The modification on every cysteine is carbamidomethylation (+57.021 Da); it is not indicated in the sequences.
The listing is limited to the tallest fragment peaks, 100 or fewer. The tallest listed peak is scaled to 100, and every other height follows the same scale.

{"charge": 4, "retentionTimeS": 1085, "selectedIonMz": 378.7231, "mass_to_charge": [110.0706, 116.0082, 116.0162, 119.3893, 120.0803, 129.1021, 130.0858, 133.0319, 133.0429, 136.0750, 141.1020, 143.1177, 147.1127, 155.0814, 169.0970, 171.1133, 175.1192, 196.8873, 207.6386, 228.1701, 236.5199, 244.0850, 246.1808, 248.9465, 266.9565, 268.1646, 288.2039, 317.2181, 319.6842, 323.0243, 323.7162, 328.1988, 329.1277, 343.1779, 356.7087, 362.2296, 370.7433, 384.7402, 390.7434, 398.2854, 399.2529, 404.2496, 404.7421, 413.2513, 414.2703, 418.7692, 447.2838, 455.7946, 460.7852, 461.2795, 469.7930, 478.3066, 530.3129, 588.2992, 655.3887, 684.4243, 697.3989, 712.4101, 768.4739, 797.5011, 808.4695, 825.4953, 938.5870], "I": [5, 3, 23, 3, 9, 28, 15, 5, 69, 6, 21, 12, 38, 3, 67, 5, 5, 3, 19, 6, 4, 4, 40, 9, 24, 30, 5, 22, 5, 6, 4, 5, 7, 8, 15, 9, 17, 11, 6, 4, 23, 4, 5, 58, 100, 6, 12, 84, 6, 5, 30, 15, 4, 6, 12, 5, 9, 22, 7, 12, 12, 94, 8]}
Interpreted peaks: 414.2703 y4, 825.4953 b7, 133.0429 imm(C(cam)), 169.0970 internal PA, 413.2513 b7²⁺, 246.1808 y2, 147.1127 y1, 268.1646 internal PAV, 469.7930 b8²⁺, 129.1021 y1-H2O, 317.2181 y3, 141.1020 internal PA-CO, 207.6386 y4²⁺, 130.0858 y1-NH3, 143.1177 internal LG-CO, 808.4695 b7-NH3, 797.5011 a7, 655.3887 b5, 384.7402 b6²⁺, 938.5870 b8, 329.1277 internal CPA, 768.4739 b6, 228.1701 y2-H2O, 460.7852 b8-H2O²⁺, 404.7421 b7-NH3²⁺, 328.1988 b5²⁺, 171.1133 internal LG, 319.6842 b5-NH3²⁺, 461.2795 b8-NH3²⁺, 404.2496 b7-H2O²⁺, 398.2854 b3
Rank 1: KLRQELGICPAVK (99%)
Precursor error: -1.4 ppm | Explained intensity: 68% | Bond coverage: 9 of 12 | Source protein: Multifunctional protein CAD (CAD, P27708) | Position in protein: 889-901 | Protein's organism: Homo sapiens | Precursor neutral mass: 1510.863 Da

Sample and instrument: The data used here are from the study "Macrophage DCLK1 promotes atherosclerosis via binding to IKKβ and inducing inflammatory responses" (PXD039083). Sample origin: Homo sapiens. The sample: strain: HEK293T; material: cell lysate immunoprecipitate; genotype: Flag-DCLK1 overexpression; extract: co-immunoprecipitation. The protease used was trypsin. Acquired on Q Exactive Plus with HCD.